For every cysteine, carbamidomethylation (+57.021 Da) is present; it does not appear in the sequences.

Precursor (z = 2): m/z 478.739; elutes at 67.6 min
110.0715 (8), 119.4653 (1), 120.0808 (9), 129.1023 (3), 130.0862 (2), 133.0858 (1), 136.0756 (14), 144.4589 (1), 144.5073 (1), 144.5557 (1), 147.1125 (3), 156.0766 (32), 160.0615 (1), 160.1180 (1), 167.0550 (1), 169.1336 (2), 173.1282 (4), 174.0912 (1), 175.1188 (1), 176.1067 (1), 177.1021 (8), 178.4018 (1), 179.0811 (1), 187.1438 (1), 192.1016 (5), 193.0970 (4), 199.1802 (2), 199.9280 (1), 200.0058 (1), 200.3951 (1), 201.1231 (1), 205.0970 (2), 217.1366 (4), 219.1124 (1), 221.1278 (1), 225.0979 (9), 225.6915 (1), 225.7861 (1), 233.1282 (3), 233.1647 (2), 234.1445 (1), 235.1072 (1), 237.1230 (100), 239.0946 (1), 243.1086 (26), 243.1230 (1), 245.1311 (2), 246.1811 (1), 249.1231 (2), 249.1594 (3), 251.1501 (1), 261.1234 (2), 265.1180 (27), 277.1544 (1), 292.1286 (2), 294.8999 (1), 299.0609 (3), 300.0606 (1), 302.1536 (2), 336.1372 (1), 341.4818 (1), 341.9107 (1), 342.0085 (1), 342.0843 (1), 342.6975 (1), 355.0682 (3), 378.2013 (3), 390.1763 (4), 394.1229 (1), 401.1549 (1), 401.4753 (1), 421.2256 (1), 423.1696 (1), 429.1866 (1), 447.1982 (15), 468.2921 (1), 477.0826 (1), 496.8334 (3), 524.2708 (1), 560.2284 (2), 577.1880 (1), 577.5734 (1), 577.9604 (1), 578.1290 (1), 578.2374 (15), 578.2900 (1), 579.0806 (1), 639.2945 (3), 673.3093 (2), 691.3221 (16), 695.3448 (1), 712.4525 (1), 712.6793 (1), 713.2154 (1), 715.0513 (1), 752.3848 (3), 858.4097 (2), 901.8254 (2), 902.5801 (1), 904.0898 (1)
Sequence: GFIDDYVK, probability 90%
Mods: none
Chemical formula: C45H65N9O14
Explained intensity: 12%
Bonds covered: 5 of 7
Precursor neutral mass: 955.463 Da
Order not fixed by the main ion series: G1-F2, D5-Y6
Peaks accounted for:
m/z 136.0756: immonium Y
m/z 120.0808: immonium F
m/z 177.1021: a2
m/z 639.2945: y5
m/z 752.3848: y6
m/z 129.1023: y1-H2O
m/z 147.1125: y1
m/z 205.0970: b2
m/z 130.0862: y1-NH3
m/z 524.2708: y4
m/z 246.1811: y2

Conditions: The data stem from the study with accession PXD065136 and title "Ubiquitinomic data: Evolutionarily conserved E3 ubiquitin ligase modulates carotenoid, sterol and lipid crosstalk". Origin (species): Phaffia rhodozyma. Sample conditions: strain: CBS 6938; material: cells; time: 12 h culture; extract: K-ε-GG ubiquitin remnant peptide enrichment. Proteolysis was carried out with trypsin. The fragmentation method was HCD, and the measurements were made on Q Exactive HF-X.